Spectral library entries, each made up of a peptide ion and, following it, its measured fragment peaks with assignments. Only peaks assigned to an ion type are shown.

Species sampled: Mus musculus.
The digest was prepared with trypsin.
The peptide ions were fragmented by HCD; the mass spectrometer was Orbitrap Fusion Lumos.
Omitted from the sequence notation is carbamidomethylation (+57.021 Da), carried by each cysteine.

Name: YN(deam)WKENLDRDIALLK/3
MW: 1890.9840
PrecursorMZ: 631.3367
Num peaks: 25
129.103 213 y1-H2O
130.087 179 y1-NH3
136.076 456 imm Y
147.113 329 y1
159.092 212 imm W
260.198 176 y2
279.097 149 b2
414.769 104 y7(2+)
437.183 87 a3
538.641 999 y13(3+)
557.406 56 y5
576.984 535 y14(3+)
585.843 72 y10(2+)
625.333 256 p-H2O(3+)
641.856 61 y11-NH3(2+)
650.369 425 y11(2+)
714.418 542 y12(2+)
724.848 74 b11(2+)
751.859 66 b12-NH3(2+)
760.364 326 b12(2+)
807.460 341 y13(2+)
816.909 471 b13(2+)
856.462 96 y14-NH3(2+)
864.969 445 y14(2+)
873.446 121 b14(2+)
Assignment confidence: 0.99